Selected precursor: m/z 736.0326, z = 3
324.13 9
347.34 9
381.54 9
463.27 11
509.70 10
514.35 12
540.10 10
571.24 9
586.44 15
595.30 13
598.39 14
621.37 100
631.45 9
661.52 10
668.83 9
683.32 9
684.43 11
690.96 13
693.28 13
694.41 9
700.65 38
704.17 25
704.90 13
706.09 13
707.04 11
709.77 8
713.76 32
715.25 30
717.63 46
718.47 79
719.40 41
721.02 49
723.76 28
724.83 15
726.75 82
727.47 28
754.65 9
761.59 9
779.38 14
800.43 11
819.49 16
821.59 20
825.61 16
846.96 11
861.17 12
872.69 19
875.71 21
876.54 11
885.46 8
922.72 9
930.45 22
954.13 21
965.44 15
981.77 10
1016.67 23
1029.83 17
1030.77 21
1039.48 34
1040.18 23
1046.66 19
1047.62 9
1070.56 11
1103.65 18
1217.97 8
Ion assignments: y3 +TVK 347.34 | y7 819.49 | y9 +NI 1046.66 | y15(2+) 846.96 | y18(2+) +ND[Carbamidomethyl]V 1039.48 | b4 514.35 | b16(2+) 930.45 | b18(2+) or y18-18(2+) 1030.77 | y9 isotope 1047.62
Potential peptides:
  KND[Carbamidomethyl]VSETETVNIDNKDTVK, probability 0.25
  K[Carbamidomethyl]NDVSETETVNIDNKDTVK, probability 0.20
  [Carbamidomethyl]-KNDVSETETVNIDNKDTVK, probability 0.20
  KNDVSETETVNIDNK[Carbamidomethyl]DTVK, probability 0.05
  something unlisted, probability 0.30
The peaks do not settle the modification site.
Measured neutral mass: 2205.076 Da

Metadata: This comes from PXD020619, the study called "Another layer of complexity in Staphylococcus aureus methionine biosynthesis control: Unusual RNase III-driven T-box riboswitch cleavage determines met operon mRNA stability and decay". Material from Staphylococcus aureus subsp. aureus str. Newman was analysed. Sample details: strain: Newman; material: cells; medium: chemically defined medium without methionine; treatment: methionine addition after methionine deprivation; dose: 10 mM methionine; time: 60 min after methionine addition; method: Orbitrap Elite, label-free. Enzyme: trypsin. Acquired with CID fragmentation. Fragment masses are of low resolution, good to about 0.5 m/z.